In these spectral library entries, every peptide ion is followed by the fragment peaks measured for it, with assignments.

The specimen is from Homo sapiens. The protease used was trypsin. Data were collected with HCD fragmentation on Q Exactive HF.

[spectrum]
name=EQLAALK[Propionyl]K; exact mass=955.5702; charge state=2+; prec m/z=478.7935
Ion m/z	Abund	Annotation
70.07	0.481
72.08	0.215
74.06	0.057
84.05	0.274	Imm-E-H2O
84.08	0.328	Imm-K-NH3
86.10	1.000	Imm-L/I
102.06	0.197	a1
104.05	0.233
115.09	0.080	int(AA-CO)
120.08	0.230
127.09	0.069
129.07	0.424
129.10	0.118	y1-H2O
130.09	0.069	y1-NH3
136.08	0.057
140.11	0.632
143.08	0.077	int(AA)
147.08	0.113
147.11	0.130	y1
157.13	0.137	int(LA-CO)
175.12	0.250
183.15	0.097
185.13	0.087	int(LA)
195.08	0.075
212.10	0.150
213.16	0.052
214.12	0.064
219.15	0.074
223.07	0.067
240.10	0.647	b2-H2O
241.08	0.070	b2-NH3
244.17	0.057
256.17	0.080	int(LAA)
258.11	0.292	b2
273.19	0.055
298.21	0.117	int(LK[Propionyl])
303.25	0.072
313.22	0.050	y2-H2O
325.19	0.129
331.23	0.490	y2
336.16	0.052
343.20	0.088	a3
353.18	0.386	b3-H2O
369.25	0.125	int(ALK[Propionyl])
424.22	0.115	b4-H2O
440.29	0.097	int(AALK[Propionyl])
444.32	0.274	y3
461.26	0.094
473.28	0.060
499.30	0.139
515.36	0.549	y4
517.80	0.228
526.26	0.071
574.34	0.234
586.39	0.732	y5
612.38	0.112
622.87	0.095
623.38	0.130
651.38	0.341
672.41	0.052
699.48	0.496	y6
710.39	0.051
714.43	0.057
740.39	0.053
Certainty: 90%